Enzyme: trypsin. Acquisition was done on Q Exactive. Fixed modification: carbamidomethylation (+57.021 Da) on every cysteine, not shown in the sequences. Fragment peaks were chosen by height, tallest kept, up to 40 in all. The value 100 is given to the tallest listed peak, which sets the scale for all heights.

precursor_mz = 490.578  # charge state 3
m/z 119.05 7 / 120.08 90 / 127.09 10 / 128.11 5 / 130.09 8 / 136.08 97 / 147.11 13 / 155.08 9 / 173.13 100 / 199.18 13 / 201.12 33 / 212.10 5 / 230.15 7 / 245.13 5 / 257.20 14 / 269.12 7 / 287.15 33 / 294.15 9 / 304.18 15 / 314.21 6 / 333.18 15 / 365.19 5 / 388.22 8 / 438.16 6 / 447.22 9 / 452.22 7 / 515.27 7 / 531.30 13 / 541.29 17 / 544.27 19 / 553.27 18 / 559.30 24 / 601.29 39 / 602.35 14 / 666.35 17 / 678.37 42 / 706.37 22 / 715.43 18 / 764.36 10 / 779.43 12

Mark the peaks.
y1 = 147.11, y3 = 333.18, y4 = 447.22, y5 = 544.27, y6 = 601.29, y7 = 764.36, b2 = 304.18, b5 = 559.30, b6 = 706.37, y1-NH3 = 130.09, b2-NH3 = 287.15, b5-H2O = 541.29, a5 = 531.30, a6 = 678.37, internal-PG-CO = 127.09, internal-PG = 155.08, internal-PN = 212.10, internal-GPN = 269.12, F immonium = 120.08, Y immonium = 136.08

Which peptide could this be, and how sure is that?
FRPGTFYGPNGEK, probability 0.99
Probable co-eluting peptide: SIILTSAM(ox)K (2+), giving b2 = 201.12, y2 = 294.15, b3 = 314.21, y3 = 365.19, y4 = 452.22, y5 = 553.27, y6 = 666.35